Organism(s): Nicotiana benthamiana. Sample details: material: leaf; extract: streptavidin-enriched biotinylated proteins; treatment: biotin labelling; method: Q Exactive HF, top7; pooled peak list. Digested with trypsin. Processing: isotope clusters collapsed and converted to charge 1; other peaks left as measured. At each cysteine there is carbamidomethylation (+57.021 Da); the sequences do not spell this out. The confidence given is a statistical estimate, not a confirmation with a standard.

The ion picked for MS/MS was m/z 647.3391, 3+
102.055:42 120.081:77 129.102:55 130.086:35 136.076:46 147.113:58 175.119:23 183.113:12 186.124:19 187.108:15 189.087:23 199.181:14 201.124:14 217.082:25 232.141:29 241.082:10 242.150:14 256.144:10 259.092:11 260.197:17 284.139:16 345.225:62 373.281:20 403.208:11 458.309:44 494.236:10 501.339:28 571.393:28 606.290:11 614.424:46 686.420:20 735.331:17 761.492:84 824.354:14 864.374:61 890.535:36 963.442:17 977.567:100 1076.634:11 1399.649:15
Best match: GKEYQEEVSEFLQLIK (very strong)
PTMs: none
Elemental formula: C88H138N20O29
Mass error: +0.8 ppm
Share of listed intensity explained: 73%
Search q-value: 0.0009
Measured neutral mass: 1938.995 Da
Order not fixed by the main ion series: G1-K2, E3-Q5
Fragment ions: 147.113 y1, 260.197 y2, 373.281 y3, 501.339 y4, 614.424 y5, 761.492 y6, 890.535 y7, 977.567 y8, 1076.634 y9, 186.124 b2, 606.290 b5, 735.331 b6, 864.374 b7, 963.442 b8, 129.102 y1-18, 130.086 y1-17, 187.108 int VS, 189.087 int SE-28, 217.082 int SE, 241.082 int EE-18, 242.150 int LQ, 259.092 int EE, 102.055 immonium E, 120.081 immonium F, 136.076 immonium Y